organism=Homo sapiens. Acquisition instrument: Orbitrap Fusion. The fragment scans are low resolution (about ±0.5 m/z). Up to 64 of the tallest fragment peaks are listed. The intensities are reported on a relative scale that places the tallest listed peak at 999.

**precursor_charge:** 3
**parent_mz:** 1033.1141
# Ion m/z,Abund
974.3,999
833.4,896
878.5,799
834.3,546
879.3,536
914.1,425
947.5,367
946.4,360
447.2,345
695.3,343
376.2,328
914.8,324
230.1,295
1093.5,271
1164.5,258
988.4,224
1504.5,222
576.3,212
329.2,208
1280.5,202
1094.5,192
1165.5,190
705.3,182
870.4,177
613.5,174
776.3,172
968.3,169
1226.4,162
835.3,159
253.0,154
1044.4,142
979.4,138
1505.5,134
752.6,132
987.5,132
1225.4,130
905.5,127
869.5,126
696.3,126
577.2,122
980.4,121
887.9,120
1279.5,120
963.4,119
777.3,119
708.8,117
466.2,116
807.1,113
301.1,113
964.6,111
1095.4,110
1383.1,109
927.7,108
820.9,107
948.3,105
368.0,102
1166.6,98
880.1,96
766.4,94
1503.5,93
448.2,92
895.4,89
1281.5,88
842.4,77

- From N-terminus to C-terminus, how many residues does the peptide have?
  Number of residues: 22.

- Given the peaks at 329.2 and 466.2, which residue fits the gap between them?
  The interval measures 137.0 and matches histidine (H), residue mass 137.1.

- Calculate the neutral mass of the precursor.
  It comes to 3096.320 Da, via (m/z − 1.00728) × 3.

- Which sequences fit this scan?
  (tmt)-VHNDAQS(ph)FDY(ph)DHDAFLGAEEAK(tmt) [confident, 99%]

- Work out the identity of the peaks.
  - a1, 301.1
- b1, 329.2
- y1, 376.2
- y2, 447.2
- b2, 466.2
- y3, 576.3
- b9-98^2, 613.5
- b4, 695.3
- b4 M+1, 696.3
- y4, 705.3
- y11^2, 708.8
- y12^2 or b5, 766.4
- y5, 776.3
- y6, 833.4
- y6 M+1, 834.3
- y13^2, 887.9
- y7, 946.4
- b7-98, 963.4
- b7-17, 1044.4
- y8, 1093.5
- y8 M+1, 1094.5
- y9, 1164.5
- y9 M+1, 1165.5
- b9-98, 1225.4
- y10, 1279.5

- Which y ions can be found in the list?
  y1, y2, y3, y4, y5, y6, y7, y8, y9, y10, y11 and y13.